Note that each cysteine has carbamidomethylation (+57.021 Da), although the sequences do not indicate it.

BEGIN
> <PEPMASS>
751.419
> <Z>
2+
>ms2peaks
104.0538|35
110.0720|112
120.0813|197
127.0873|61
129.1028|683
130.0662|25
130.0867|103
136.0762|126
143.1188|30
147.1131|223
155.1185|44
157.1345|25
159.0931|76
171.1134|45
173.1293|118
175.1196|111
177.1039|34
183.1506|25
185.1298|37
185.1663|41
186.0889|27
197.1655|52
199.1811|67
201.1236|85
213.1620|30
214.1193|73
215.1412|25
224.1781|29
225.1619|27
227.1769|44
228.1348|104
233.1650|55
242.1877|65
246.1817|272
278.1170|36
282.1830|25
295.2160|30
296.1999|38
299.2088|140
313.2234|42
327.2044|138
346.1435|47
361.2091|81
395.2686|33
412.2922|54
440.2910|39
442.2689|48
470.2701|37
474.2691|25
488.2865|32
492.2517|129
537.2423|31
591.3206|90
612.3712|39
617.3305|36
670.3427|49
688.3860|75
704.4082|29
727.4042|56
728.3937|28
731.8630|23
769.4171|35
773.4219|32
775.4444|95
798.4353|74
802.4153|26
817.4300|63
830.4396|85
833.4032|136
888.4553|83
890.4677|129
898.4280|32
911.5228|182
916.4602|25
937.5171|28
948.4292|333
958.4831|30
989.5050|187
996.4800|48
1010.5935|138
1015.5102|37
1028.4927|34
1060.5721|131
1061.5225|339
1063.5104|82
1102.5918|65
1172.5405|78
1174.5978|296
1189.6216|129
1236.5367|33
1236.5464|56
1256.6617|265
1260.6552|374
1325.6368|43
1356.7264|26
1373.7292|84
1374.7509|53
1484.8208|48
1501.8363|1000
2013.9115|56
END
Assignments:
| m/z | ion |
|---|---|
| 147.1131 | y1+ +K |
| 246.1817 | y2+ +V |
| 361.2091 | y3+ +D |
| 492.2517 | y4+ +M |
| 591.3206 | y5+ +V |
| 704.4082 | y6+ +L |
| 775.4444 | y7+ +A |
| 890.4677 | y8+ +D |
| 1060.5721 | y10+ +GL |
| 1189.6216 | y11+ +E |
| 1260.6552 | y12+ +A |
| 1373.7292 | y13+ +L |
| 242.1877 | b2+ +KL |
| 313.2234 | b3+ +A |
| 442.2689 | b4+ +E |
| 612.3712 | b6+ +GL |
| 727.4042 | b7+ +D |
| 798.4353 | b8+ +A |
| 911.5228 | b9+ +L |
| 1010.5935 | b10+ +V |
| 1256.6617 | b12+ +MD |
| 129.1028 | y1-H2O+ |
| 130.0867 | y1-NH3+ |
| 1356.7264 | y13-NH3+ |
| 224.1781 | b2-H2O+ |
| 225.1619 | b2-NH3+ |
| 295.2160 | b3-H2O+ |
| 296.1999 | b3-NH3+ |
| 1501.8363 | parent+ |
| 346.1435 | int. VMD |
| 104.0538 | imm(M) |
Likeliest peptide: KLAEGLDALVMDVK
Match confidence: 99%
Backbone bonds with an ion: 12 of 13 | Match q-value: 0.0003

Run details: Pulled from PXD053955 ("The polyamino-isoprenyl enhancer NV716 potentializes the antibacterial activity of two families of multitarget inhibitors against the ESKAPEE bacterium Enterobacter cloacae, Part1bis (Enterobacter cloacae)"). Sample organism: Enterobacter cloacae. Sample conditions: strain: ATCC 23355; material: cell lysate; extract: streptavidin enrichment of click-labelled proteins. The digest was prepared with trypsin. Instrument | Q Exactive Plus. The peak lists were processed by MaxQuant, which moves fragments of known charge to their 1+ m/z.